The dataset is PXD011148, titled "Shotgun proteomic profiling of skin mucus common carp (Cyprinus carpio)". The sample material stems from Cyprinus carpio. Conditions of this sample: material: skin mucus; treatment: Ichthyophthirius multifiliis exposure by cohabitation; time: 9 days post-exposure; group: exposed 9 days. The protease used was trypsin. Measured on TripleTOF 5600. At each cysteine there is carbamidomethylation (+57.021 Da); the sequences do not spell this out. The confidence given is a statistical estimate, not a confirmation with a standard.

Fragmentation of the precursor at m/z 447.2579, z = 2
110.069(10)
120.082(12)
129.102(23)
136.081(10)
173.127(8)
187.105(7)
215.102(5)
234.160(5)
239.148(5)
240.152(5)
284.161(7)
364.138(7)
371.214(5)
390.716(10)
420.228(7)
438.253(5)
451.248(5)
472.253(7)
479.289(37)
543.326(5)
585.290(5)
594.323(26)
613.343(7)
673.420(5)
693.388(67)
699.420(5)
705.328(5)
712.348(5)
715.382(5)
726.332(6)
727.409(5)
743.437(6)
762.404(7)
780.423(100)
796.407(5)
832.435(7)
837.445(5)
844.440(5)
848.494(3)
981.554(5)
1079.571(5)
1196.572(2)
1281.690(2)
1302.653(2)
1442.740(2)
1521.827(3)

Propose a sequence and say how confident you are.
{"LSVDFGKK": "99%"}

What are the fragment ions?
- 479.289: y4
- 240.152: y4++
- 594.323: y5 +D
- 693.388: y6 +V
- 780.423: y7 +S
- 390.716: y7++
- 129.102: y1-H2O
- 762.404: y7-H2O
- 173.127: a2
- 438.253: parent-H2O++
- 215.102: int(VD)
- 120.082: imm. F